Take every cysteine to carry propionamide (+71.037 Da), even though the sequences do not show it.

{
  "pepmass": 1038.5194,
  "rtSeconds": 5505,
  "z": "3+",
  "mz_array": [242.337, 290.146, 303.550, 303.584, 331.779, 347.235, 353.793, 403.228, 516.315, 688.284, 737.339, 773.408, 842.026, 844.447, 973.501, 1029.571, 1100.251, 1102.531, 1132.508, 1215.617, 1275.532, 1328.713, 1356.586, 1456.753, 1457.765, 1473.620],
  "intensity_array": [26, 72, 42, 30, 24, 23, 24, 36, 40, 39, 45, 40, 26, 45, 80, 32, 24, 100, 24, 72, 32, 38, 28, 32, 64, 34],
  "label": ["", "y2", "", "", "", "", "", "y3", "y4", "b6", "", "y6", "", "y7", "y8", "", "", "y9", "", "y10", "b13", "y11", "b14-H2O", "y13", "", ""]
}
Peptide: SQDDEIGDGTTGVVVLAGALLEEAEQLLDR 0.90
Theoretical neutral mass: 3112.5412 Da | Precursor error: -1.5 ppm | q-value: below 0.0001 | Species: Bos taurus | Neutral mass: 3112.536 Da

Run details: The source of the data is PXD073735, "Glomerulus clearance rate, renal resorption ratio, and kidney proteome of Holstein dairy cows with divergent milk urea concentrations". The sample under study is from Bos taurus. Protease for the digest: trypsin. Mass spectrometer: Q Exactive HF.